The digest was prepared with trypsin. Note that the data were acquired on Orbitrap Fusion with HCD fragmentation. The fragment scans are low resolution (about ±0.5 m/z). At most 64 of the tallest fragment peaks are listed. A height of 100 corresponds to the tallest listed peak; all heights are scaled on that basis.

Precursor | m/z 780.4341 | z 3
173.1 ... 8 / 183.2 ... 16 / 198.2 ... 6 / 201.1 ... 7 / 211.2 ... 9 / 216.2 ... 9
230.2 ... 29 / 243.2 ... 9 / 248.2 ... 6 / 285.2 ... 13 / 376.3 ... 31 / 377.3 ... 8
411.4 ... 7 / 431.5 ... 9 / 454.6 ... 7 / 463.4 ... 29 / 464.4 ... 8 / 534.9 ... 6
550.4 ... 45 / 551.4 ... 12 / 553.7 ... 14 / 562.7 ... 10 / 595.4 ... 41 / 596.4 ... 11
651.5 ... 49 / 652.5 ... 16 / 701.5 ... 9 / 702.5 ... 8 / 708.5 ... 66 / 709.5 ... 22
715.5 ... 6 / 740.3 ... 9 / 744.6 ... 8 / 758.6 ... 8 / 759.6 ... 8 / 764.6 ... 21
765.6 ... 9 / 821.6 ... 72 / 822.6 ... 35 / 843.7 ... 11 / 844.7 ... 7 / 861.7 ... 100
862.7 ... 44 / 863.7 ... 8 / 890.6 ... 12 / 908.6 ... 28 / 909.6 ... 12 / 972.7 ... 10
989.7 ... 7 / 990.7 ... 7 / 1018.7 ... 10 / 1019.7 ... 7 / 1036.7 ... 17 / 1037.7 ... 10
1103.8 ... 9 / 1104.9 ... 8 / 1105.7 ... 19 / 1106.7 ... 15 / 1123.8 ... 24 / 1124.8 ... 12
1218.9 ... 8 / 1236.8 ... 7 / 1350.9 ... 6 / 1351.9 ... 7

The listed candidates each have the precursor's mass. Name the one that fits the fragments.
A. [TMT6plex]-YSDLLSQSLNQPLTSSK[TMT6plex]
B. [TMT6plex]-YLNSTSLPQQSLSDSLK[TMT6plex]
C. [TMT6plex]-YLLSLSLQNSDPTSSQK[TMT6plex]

Pick A, [TMT6plex]-YSDLLSQSLNQPLTSSK[TMT6plex]. Per candidate, the matched b and y ions number 18 for A, 4 for B and 3 for C.

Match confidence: 0.99
Ion assignments:
376.3  y1
463.4  y2
550.4  y3
651.5  y4
764.6  y5
861.7  y6
431.5  y6++
989.7  y7
1103.8  y8
595.4  b3
708.5  b4
821.6  b5
411.4  b5++
908.6  b6
1036.7  b7
1123.8  b8
562.7  b8++
1236.8  b9
1350.9  b10
740.3  b11++
843.7  y6-H2O
972.7  y7-NH3
890.6  b6-H2O
1018.7  b7-H2O
553.7  b8-H2O++
377.3  y1 isotope
464.4  y2 isotope
551.4  y3 isotope
596.4  b3 isotope
709.5  b4 isotope
765.6  y5 isotope
822.6  b5 isotope
862.7  y6 isotope
909.6  b6 isotope
1019.7  b7-H2O isotope
1037.7  b7 isotope
1104.9  y8 isotope
1124.8  b8 isotope
1351.9  b10 isotope